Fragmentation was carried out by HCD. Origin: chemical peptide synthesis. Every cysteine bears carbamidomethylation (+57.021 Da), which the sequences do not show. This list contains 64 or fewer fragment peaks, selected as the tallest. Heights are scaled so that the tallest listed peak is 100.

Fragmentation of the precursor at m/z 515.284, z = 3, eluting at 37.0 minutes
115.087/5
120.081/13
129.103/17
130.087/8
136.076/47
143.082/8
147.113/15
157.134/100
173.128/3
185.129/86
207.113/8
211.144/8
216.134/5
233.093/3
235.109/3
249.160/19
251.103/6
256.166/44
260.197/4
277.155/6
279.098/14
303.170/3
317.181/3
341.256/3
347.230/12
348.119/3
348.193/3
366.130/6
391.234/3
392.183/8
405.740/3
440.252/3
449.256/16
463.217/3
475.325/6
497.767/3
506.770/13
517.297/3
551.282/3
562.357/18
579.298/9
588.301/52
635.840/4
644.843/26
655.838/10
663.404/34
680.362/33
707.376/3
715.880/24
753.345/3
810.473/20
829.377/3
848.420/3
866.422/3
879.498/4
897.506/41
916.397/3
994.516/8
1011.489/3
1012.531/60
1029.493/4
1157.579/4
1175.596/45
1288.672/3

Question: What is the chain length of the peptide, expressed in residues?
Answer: Peptide length = 14 residues.

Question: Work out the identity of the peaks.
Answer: [(147.113, "y1 +K"), (260.197, "y2 +L"), (347.230, "y3 +S"), (475.325, "y4 +K"), (562.357, "y5 +S"), (663.404, "y6 +T"), (810.473, "y7 +F"), (405.740, "y7++"), (897.506, "y8 +S"), (449.256, "y8++"), (1012.531, "y9 +D"), (506.770, "y9++"), (1175.596, "y10 +Y"), (588.301, "y10++"), (1288.672, "y11 +L"), (644.843, "y11++"), (680.362, "y12++ +A"), (715.880, "y13++ +A"), (185.129, "b2 +IA"), (256.166, "b3 +A"), (129.103, "y1-H2O"), (130.087, "y1-NH3"), (879.498, "y8-H2O"), (440.252, "y8-H2O++"), (994.516, "y9-H2O"), (497.767, "y9-H2O++"), (1157.579, "y10-H2O"), (579.298, "y10-H2O++"), (635.840, "y11-H2O++"), (157.134, "a2"), (115.087, "int. AA-CO"), (143.082, "int. AA"), (207.113, "int. SF-CO"), (216.134, "int. SK"), (235.109, "int. SF"), (249.160, "int. LY-CO"), (251.103, "int. YD-CO"), (277.155, "int. LY"), (279.098, "int. YD"), (317.181, "int. TSK"), (348.119, "int. YDS-H2O"), (348.193, "int. ALY"), (366.130, "int. YDS"), (392.183, "int. LYD"), (463.217, "int. ALYD"), (120.081, "immonium F"), (136.076, "immonium Y")]

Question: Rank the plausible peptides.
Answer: IAALYDSFTSKSLK (confidence 0.99)

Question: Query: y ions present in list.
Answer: y1, y2, y3, y4, y5, y6, y7, y8, y9, y10, y11, y12 and y13.

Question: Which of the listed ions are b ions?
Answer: b2 and b3.